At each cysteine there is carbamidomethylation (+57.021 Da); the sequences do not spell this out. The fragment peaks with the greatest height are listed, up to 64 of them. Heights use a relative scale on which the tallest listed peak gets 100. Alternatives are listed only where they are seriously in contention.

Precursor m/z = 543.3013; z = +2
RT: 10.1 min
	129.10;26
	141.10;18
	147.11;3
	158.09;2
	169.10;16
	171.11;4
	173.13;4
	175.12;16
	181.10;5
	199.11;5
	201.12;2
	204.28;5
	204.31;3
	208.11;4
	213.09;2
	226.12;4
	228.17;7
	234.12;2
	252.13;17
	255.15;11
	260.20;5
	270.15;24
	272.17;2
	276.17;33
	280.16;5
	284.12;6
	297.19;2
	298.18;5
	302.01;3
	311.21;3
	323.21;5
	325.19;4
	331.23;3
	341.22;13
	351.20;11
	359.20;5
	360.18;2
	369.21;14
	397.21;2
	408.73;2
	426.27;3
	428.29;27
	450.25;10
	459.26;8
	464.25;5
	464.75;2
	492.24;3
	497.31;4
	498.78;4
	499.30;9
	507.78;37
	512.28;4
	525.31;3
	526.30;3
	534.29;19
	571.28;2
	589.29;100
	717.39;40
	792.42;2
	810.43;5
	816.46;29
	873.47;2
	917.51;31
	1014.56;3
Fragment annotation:
141.10  a2
158.09  y1-17
169.10  b2
171.11  int PT-28
173.13  int TV-28
175.12  y1
181.10  int PT-18
199.11  int PT
201.12  int TV
228.17  int VK
252.13  b3-18
270.15  b3
276.17  y2
280.16  int PTV-18
298.18  int PTV
341.22  a4
351.20  b4-18
359.20  y6(2+)
369.21  b4
397.21  b8-17(2+)
408.73  y7(2+)
426.27  int PTVK
450.25  y8-18(2+)
459.26  y8(2+)
492.24  y4
497.31  b5
498.78  y9-18(2+)
507.78  y9(2+)
534.29  precursor-18(2+)
571.28  y5-18
589.29  y5
717.39  y6
792.42  b8-18
810.43  b8
816.46  y7
917.51  y8
1014.56  y9
Peptide matches:
1. APTVKPSETR (prob. 99%)
Modifications: none
Calculated monoisotopic mass: 1084.5877 Da
Mass error: +0.3 ppm
Intensity explained: 77%
Species: Homo sapiens
Precursor neutral mass: 1084.588 Da

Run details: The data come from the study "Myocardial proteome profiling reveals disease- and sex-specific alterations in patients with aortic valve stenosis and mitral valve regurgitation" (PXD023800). The origin of the sample is Homo sapiens. Protease for the digest: trypsin. Peptide fragmentation: HCD.